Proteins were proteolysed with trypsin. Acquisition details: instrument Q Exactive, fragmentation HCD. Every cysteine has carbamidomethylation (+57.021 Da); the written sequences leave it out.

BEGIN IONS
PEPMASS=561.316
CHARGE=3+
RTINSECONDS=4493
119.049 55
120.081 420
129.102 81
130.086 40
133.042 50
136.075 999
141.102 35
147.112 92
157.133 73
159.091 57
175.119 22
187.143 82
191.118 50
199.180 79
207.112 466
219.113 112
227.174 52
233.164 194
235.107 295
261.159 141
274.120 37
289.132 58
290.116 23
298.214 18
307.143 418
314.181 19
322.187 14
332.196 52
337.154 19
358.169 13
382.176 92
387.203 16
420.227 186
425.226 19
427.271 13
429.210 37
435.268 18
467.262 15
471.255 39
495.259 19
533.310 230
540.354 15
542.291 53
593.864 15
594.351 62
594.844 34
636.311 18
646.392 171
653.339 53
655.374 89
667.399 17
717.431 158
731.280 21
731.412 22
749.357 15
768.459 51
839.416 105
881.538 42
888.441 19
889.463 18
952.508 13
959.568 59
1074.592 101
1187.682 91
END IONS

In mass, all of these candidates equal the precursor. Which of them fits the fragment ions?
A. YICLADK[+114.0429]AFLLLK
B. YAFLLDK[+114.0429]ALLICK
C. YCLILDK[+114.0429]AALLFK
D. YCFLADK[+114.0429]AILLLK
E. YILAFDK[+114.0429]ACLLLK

B
Matched b and y ions: 2 for A, 12 for B, 1 for C, 2 for D and 6 for E.

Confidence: almost certain, 99%
Fragment matches: 147.112 = y1 +K, 307.143 = y2 +C, 420.227 = y3 +I, 533.310 = y4 +L, 646.392 = y5 +L, 717.431 = y6 +A, 959.568 = y7 +K[+114.0429], 1074.592 = y8 +D, 1187.682 = y9 +L, 235.107 = b2 +YA, 382.176 = b3 +F, 495.259 = b4 +L, 129.102 = y1-H2O, 130.086 = y1-NH3, 289.132 = y2-H2O, 290.116 = y2-NH3, 207.112 = a2, 467.262 = a4, 191.118 = internal-AF-CO, 199.180 = internal-LL-CO, 219.113 = internal-AF, 227.174 = internal-LL, 233.164 = internal-FL-CO, 261.159 = internal-FL, 274.120 = internal-IC, 298.214 = internal-ALL, 314.181 = internal-K[+114.0429]A, 332.196 = internal-AFL, 358.169 = internal-DK[+114.0429], 387.203 = internal-LIC, 429.210 = internal-DK[+114.0429]A, 471.255 = internal-LDK[+114.0429], 542.291 = internal-LDK[+114.0429]A, 120.081 = F immonium, 133.042 = C(cam) immonium, 136.075 = Y immonium